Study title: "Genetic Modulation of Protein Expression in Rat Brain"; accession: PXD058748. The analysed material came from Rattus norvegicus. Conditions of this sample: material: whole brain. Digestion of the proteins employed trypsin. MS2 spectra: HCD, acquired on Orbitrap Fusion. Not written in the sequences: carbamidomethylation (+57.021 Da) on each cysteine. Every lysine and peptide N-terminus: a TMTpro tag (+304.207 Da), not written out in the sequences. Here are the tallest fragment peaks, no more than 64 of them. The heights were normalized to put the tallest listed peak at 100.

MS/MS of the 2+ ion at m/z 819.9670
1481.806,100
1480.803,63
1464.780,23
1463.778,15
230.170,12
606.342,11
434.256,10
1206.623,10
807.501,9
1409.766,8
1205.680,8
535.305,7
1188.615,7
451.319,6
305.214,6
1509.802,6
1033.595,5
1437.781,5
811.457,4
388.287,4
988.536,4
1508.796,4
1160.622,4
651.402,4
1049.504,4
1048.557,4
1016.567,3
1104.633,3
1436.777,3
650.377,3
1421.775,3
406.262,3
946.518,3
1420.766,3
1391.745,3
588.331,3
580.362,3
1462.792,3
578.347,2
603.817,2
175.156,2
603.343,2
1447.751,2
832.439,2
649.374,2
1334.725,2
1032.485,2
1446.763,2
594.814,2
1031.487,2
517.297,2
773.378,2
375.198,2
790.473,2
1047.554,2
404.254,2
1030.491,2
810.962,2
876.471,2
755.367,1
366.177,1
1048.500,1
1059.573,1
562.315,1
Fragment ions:
451.319 y1
580.362 y2
651.402 y3
807.501 y4
404.254 y4²⁺
1033.595 y6
517.297 y6²⁺
1104.633 y7
1205.680 y8
603.343 y8²⁺
434.256 b1
535.305 b2
606.342 b3
832.439 b5
988.536 b6
1059.573 b7
1188.615 b8
594.814 b8²⁺
790.473 y4-NH3
1016.567 y6-NH3
588.331 b3-H2O
406.262 a1
578.347 a3
1160.622 a8
810.962 precursor-H2O²⁺
811.457 precursor-NH3²⁺
305.214 cleaved tag
Sequence: ETAPERAEK - near certain
Formula: C58[13C]14H121N15[15N]4O23
Mass error: -2.4 ppm
Intensity explained: 28%
Backbone bonds with an ion: 7 of 8
Residues whose order the peaks leave open: P4-E5